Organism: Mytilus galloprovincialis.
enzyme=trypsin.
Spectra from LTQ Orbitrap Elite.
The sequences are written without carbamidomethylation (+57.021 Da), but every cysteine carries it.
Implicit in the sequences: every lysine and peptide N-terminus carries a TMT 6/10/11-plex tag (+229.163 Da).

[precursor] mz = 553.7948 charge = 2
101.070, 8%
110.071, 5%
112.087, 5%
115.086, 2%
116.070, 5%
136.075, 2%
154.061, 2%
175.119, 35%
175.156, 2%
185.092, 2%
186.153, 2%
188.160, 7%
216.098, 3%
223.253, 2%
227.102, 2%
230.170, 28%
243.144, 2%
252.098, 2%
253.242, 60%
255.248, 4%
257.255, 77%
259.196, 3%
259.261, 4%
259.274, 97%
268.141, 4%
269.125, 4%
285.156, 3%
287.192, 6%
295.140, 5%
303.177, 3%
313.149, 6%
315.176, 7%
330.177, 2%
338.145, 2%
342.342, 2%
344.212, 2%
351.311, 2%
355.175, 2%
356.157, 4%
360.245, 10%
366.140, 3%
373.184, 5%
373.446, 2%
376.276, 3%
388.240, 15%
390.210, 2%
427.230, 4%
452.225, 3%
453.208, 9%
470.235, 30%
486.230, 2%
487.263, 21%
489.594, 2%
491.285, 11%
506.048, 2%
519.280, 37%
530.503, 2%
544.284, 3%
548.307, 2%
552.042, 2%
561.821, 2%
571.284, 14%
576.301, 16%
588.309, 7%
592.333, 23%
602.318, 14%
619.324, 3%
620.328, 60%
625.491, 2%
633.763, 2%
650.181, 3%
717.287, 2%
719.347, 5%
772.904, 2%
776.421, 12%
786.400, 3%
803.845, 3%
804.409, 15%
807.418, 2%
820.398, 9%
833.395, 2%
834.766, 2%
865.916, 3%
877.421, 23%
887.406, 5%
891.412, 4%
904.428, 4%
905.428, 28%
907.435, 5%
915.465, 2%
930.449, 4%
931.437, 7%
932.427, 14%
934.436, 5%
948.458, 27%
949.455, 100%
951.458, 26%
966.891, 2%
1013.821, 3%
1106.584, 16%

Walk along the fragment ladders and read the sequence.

Precursor neutral mass is 1105.575 Da (m/z 553.7948, charge state 2+).

y series (read from the C-terminus; start 19.018, water plus a proton):
y1 175.119: +156.101 = R
y2 303.177: +128.058 = Q
y3 390.210: +87.033 = S
y4 487.263: +97.053 = P
y5 588.309: +101.046 = T
y6 719.347: +131.038 = M
y7 820.398: +101.051 = T
Final y -> MH+: 286.18 = G with the terminal +229.16

Start at 1.007 (a proton) and follow the b series from the N-terminus:
b1 287.192: +286.185 = G with the terminal +229.16
b2 388.240: +101.048 = T
b3 519.280: +131.040 = M
b4 620.328: +101.048 = T
b6 804.409: +184.081 = perhaps P + S (order unknown)
Interval from the last b ion to the full peptide (MH+ less H2O): 284.16 = perhaps Q + R (order unknown)

The peptide matched here is GTMTPSQR; its mass is calculated as 1105.575 Da.

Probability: 99%
Annotation: {"imm Q": 101.070, "imm R-NH3": 112.087, "y1": 175.119, "whole tag": 230.170, "a1": 259.196, "b1": 287.192, "int(PSQ-H2O)": 295.140, "y2": 303.177, "int(PSQ)": 313.149, "a2": 360.245, "y3-NH3": 373.184, "b2": 388.240, "y3": 390.210, "y4-NH3": 470.235, "y4": 487.263, "a3": 491.285, "b3": 519.280, "y5-NH3": 571.284, "y5": 588.309, "a4": 592.333, "b4-H2O": 602.318, "b4": 620.328, "y6": 719.347, "a6": 776.421, "b6-H2O": 786.400, "b6": 804.409, "y7": 820.398, "parent": 1106.584}